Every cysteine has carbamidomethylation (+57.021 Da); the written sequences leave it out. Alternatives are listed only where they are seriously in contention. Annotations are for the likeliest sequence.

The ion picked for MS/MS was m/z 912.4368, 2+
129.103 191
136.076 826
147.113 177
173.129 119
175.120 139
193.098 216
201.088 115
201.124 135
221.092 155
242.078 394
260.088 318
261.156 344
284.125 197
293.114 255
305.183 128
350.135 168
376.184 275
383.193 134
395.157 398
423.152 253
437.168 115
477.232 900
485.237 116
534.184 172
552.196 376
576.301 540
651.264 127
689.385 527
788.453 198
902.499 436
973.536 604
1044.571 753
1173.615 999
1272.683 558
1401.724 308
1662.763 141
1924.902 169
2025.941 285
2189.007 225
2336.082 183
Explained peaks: 147.113: y1 +K, 261.156: y3 +GG, 376.184: y4 +N[Deamidated], 477.232: y5 +T, 576.301: y6 +V, 689.385: y7 +L, 788.453: y8 +V, 902.499: y9 +N, 973.536: y10 +A, 1044.571: y11 +A, 1173.615: y12 +E, 1272.683: y13 +V, 1401.724: y14 +E, 260.088: b3 +DSG, 423.152: b4 +Y, 552.196: b5 +E, 651.264: b6 +V, 129.103: y1-H2O, 242.078: b3-H2O, 534.184: b5-H2O, 395.157: a4, 173.129: internal VT-CO, 193.098: internal GY-CO, 201.088: internal EA, 201.124: internal VT, 221.092: internal GY, 293.114: internal YE, 350.135: internal GYE, 437.168: internal SGYE, 136.076: imm Y
Putative peptide: DSGYEVEAANVLVTN[Deamidated]GGK
ID confidence: almost certain, 99%
PTMs: deamidation on N15
Molecular formula: C77H122N20O31
Theoretical neutral mass: 1822.8585 Da
Intensity explained: 86%
Bonds covered: 14 of 17
Taxon: Streptomyces rimosus
Measured neutral mass: 1822.859 Da
Residues the ladder does not order: D1-G3

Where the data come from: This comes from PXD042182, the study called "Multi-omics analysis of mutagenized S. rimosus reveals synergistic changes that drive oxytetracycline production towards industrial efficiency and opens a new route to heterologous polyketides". This sample is of Streptomyces rimosus subsp. rimosus origin. Experimental condition: material: cells. The protease here was trypsin. Spectra from Q Exactive HF. Fragment peaks have been charge-reduced to 1+ wherever their charge could be determined.